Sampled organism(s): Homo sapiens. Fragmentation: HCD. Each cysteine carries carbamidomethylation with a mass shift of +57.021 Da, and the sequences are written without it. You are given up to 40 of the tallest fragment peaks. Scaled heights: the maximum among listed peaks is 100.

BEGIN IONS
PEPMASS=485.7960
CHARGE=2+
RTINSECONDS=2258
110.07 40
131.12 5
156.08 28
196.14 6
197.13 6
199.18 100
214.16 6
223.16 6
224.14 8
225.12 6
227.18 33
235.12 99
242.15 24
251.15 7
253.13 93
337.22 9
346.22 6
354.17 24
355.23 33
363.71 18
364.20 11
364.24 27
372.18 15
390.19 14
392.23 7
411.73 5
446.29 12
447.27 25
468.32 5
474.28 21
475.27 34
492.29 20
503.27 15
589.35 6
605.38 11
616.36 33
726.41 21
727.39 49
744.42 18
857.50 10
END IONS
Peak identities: y1 +H 156.08 | y2 +P 253.13 | y3 +H 390.19 | y4 +L 503.27 | y5 +L 616.36 | y6 +Q 744.42 | y7 +L 857.50 | b2 +IL 227.18 | b3 +Q 355.23 | b4 +L 468.32 | y2-H2O 235.12 | y3-H2O 372.18 | y6-NH3 727.39 | y6-NH3^2+ 364.20 | b3-H2O 337.22 | a2 199.18 | internal-LQ-CO 214.16 | internal-LH-CO 223.16 | internal-LQ 242.15 | internal-LH 251.15 | internal-LLH 364.24 | internal-QLLH 492.29 | immonium H 110.07
Top candidate: ILQLLHPH
Certainty: very high
Molecular formula: C46H75N13O10
Error: +1.5 ppm
Explained intensity: 76%
Bonds covered: 7 of 7
Taxon: Homo sapiens
Measured neutral mass: 969.577 Da
Order taken from the database: none